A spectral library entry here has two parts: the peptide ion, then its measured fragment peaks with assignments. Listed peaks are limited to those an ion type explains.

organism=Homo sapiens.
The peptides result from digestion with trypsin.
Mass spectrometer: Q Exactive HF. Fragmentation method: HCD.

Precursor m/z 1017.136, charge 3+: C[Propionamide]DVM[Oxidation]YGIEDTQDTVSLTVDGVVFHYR
290.082 (52) (b2)
389.148 (51) (b3)
475.240 (23) (y3)
536.186 (21) (b4)
622.312 (17) (y4)
721.377 (39) (y5)
869.345 (12) (b7)
877.463 (74) (y7)
992.491 (23) (y8)
1091.562 (53) (y9)
1192.610 (60) (y10)
1305.694 (17) (y11)
1392.721 (100) (y12)
How sure: secure

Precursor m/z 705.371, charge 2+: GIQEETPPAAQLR
101.071 (27) (immonium Q)
143.117 (21) (a2)
171.112 (16) (b2)
175.119 (12) (y1)
258.108 (12) (int(QE))
299.171 (8) (b3)
376.722 (7) (y7++)
655.384 (20) (y6)
735.407 (7) (y7-NH3)
752.441 (100) (y7)
853.484 (34) (y8)
982.522 (25) (y9)
1111.561 (21) (y10)
How sure: secure

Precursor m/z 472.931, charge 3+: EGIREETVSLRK
102.055 (27) (a1)
129.102 (32) (y1-H2O)
130.086 (20) (y1-NH3)
147.112 (31) (y1)
173.128 (12) (int(TV-CO))
183.112 (54) (int(TV-H2O))
201.123 (34) (int(TV))
252.167 (12) (y4++)
416.300 (11) (y3)
438.243 (16) (b4-H2O)
486.297 (9) (y4-NH3)
503.328 (100) (y4)
567.286 (19) (b5-H2O)
602.397 (26) (y5)
644.370 (11) (y11++)
696.328 (28) (b6-H2O)
703.446 (10) (y6)
714.341 (13) (b6)
797.375 (29) (b7-H2O)
815.382 (13) (b7)
How sure: secure